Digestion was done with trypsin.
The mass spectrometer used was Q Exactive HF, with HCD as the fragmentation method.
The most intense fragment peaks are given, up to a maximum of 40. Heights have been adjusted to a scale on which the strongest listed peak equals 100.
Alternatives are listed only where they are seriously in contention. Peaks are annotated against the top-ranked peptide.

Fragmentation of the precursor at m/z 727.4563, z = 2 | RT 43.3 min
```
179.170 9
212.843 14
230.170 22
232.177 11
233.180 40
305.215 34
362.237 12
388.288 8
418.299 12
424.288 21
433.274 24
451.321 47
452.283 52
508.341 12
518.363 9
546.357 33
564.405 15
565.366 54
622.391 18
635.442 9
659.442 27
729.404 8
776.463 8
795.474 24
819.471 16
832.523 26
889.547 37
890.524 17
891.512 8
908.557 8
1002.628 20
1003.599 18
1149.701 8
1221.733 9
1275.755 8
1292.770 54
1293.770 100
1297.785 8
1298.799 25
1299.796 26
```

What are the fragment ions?
451.321 [y1]; 564.405 [y2]; 635.442 [y3]; 795.474 [y4]; 908.557 [y5]; 362.237 [b1]; 433.274 [b2]; 546.357 [b3]; 659.442 [b4]; 819.471 [b5]; 1003.599 [b7]; 518.363 [a3]; 305.215 [intact tag]

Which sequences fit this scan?
[TMTpro]-GALIC[Carbamidomethyl]ALK[TMTpro]
Certainty: 0.99

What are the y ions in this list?
y1, y2, y3, y4 and y5.

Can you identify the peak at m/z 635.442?
m/z: 635.442 | Ion: y3 | Description: the last 3 residues (ALK), charge 1+

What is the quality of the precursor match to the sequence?
Theoretical m/z 727.4565; mass error -0.2 ppm.